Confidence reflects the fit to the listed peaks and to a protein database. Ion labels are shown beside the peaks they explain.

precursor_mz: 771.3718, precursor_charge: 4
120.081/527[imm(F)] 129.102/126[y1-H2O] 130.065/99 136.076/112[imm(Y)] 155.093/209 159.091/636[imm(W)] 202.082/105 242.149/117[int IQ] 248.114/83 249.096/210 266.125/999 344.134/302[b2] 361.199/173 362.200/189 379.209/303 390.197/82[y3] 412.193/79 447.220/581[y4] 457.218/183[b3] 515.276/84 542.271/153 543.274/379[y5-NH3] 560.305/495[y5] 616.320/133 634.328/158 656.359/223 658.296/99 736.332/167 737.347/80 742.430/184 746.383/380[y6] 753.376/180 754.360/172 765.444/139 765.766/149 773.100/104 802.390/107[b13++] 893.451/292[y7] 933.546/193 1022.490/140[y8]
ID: (carb)-NWIQYKEGFGHLSPTGTTEFWLGNEK
Reliability: 0.40

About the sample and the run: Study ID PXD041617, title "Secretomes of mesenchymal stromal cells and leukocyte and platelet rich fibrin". Species: Homo sapiens. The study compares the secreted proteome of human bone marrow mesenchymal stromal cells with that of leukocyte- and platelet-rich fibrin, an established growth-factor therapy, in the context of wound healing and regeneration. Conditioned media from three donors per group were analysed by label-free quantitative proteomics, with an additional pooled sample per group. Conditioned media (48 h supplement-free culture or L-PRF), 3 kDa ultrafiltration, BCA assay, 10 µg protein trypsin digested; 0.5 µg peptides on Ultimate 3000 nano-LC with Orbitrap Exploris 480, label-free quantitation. Protein digestion was performed with trypsin. Method used for fragmentation: HCD.